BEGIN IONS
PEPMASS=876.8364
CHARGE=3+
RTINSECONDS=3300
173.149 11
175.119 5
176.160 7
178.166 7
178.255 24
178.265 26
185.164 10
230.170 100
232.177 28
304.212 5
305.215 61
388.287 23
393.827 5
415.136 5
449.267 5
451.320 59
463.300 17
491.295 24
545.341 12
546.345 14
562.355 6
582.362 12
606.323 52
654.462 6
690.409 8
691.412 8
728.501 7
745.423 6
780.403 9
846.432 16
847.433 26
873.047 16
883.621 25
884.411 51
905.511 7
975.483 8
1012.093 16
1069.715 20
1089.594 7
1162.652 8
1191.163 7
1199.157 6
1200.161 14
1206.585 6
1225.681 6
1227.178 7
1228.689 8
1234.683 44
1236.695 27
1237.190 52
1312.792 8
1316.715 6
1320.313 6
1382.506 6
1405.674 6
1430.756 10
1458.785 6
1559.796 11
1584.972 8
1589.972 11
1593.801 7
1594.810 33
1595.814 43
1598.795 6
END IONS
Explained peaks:
m/z 305.215: tag ion
m/z 451.320: y1
m/z 463.300: a1
m/z 491.295: b1
m/z 606.323: b2
m/z 780.403: b7^2
m/z 873.047: y6^2
m/z 883.621: y2
m/z 884.411: b4
m/z 1012.093: y8^2
m/z 1089.594: b9^2
m/z 1312.792: y5
m/z 1316.715: b5
m/z 1430.756: b6
m/z 1559.796: b7
Assignment: (tmtpro)-WDYDK(tmtpro)NEWK(tmtpro)K(tmtpro)
Conf.: near certain
Molecular formula: C98[13C]28H190N20[15N]8O31
Calculated mass: 2627.4854 Da
Error: +0.7 ppm
Share of listed intensity explained: 33%
Bonds covered: 8 of 9
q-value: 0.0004
Neutral mass: 2627.487 Da
Order not fixed by the main ion series: Y3-D4
Probably mixed in: (tmtpro)-GSIQVDGEDLVTGR (2+), giving y1 175.119, b2 449.267, y5 545.341, b3 562.355, b4 690.409, y8 846.432

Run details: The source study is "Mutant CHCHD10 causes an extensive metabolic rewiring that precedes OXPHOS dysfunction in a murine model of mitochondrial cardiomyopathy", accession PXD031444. Species: Mus musculus. Conditions of this sample: material: heart. The proteins had been digested by trypsin. Instrument used: Orbitrap Fusion Lumos. Fragmentation used: HCD.